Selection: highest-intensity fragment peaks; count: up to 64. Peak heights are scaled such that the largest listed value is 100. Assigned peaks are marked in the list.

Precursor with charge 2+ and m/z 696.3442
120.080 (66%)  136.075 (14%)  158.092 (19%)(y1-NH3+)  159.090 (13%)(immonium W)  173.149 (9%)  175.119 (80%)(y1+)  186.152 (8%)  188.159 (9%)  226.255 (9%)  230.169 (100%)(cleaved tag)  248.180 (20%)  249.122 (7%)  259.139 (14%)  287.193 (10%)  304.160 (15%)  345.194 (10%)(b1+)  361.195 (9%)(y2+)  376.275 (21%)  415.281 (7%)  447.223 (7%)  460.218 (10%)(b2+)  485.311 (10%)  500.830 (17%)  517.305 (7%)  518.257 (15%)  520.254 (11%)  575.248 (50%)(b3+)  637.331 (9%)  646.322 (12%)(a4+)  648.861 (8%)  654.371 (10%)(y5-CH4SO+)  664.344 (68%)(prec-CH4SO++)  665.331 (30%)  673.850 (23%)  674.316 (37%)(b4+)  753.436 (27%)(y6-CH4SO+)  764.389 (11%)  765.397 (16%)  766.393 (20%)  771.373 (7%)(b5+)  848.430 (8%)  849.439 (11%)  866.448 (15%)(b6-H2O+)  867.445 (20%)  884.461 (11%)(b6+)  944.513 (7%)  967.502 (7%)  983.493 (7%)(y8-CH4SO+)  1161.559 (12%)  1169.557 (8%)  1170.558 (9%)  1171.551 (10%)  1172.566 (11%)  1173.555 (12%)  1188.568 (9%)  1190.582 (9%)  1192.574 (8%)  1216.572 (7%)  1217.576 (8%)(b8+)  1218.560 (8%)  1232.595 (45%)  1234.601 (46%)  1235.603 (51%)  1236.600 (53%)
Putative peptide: (+229.16)-DDDVPLM(+15.99)WR - very strong
Mods: a TMT 6/10/11-plex tag on the N-terminus and oxidation on M7 | Precursor error: -1.1 ppm | Matched intensity: 40% | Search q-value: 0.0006 | Protein match: Bifunctional 3'-phosphoadenosine 5'-phosphosulfate synthase 1 (PAPSS1, O43252) | Species: Homo sapiens | Measured neutral mass: 1390.674 Da

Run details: Source organism: Homo sapiens. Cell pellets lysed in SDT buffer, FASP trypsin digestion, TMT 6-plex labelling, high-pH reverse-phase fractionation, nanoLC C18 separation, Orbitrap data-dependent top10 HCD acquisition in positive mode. Enzyme: trypsin. MS instrument: Orbitrap Fusion | fragmentation: HCD.